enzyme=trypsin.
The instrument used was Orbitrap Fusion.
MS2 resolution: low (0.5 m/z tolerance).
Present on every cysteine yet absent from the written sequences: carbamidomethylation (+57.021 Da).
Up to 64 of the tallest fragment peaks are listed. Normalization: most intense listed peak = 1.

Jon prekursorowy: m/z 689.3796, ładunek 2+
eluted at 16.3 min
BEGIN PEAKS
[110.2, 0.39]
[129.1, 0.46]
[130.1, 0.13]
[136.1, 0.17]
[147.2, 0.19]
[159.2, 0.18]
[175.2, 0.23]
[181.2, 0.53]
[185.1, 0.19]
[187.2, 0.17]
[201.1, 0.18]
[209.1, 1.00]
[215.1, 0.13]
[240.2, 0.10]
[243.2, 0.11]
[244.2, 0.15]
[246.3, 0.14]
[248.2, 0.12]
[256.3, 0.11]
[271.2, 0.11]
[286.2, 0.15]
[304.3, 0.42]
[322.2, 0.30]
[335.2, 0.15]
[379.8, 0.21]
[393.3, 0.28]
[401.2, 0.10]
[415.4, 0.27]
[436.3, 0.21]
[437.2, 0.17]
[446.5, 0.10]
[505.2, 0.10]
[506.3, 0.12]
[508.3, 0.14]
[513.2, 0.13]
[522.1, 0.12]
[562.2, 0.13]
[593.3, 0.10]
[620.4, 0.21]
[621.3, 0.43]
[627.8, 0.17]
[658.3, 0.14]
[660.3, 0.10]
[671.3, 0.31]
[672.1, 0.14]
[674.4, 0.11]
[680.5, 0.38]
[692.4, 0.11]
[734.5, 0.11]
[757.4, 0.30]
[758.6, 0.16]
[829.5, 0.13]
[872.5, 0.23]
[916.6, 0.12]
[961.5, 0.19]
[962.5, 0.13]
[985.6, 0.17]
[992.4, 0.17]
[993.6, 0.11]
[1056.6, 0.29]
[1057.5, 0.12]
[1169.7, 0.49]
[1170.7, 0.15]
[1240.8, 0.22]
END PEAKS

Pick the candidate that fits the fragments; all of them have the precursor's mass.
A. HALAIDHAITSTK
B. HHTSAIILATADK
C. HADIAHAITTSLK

Option: A; peptide: HALAIDHAITSTK. b and y ion matches: 20 for A, 5 for B and 9 for C.

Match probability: 0.99
Identified fragments: 209.1 [b2], 181.2 [a2], 1169.7 [y11], 129.1 [y1-H2O], 621.3 [b6], 304.3 [b3-H2O], 680.5 [prec-H2O++], 322.2 [b3], 757.4 [y7], 1056.6 [y10], 393.3 [b4], 415.4 [b8++], 872.5 [y8], 1240.8 [y12], 436.3 [y4], 620.4 [y6], 147.2 [y1], 985.6 [y9], 758.6 [y7 13C], 1170.7 [y11 13C], 335.2 [y3], 829.5 [b8], 248.2 [y2], 506.3 [b5], 1057.5 [y10 13C], 593.3 [a6]